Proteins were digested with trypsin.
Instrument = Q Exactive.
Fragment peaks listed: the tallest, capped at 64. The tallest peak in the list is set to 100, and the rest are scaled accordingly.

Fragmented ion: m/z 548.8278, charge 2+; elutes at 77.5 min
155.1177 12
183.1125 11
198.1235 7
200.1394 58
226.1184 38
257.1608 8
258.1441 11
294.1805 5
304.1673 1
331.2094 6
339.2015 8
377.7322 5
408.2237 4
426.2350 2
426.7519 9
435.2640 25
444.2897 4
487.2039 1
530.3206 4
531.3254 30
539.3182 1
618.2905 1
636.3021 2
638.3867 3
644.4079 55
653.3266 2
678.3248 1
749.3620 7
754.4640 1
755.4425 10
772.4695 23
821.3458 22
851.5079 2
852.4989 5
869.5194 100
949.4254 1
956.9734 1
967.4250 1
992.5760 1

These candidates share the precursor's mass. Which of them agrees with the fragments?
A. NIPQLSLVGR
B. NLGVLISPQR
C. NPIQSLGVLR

Answer: A
The number of matched b and y ions is 7 for A, 2 for B and 3 for C.

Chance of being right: 99%
Fragment annotation: y3 at 331.2094; y4 at 444.2897; y5 at 531.3254; y6 at 644.4079; y7 at 772.4695; y8 at 869.5194; y8++ at 435.2640; y5-H2O++ at 257.1608; y7-H2O at 754.4640; y7-NH3 at 755.4425; y7-H2O++ at 377.7322; y8-H2O at 851.5079; y8-NH3 at 852.4989; y8-NH3++ at 426.7519; a2 at 200.1394; internal-PQ-CO at 198.1235; internal-PQ at 226.1184; internal-IPQ at 339.2015; internal-PQLS at 426.2350; internal-PQLSL at 539.3182; internal-PQLSLV at 638.3867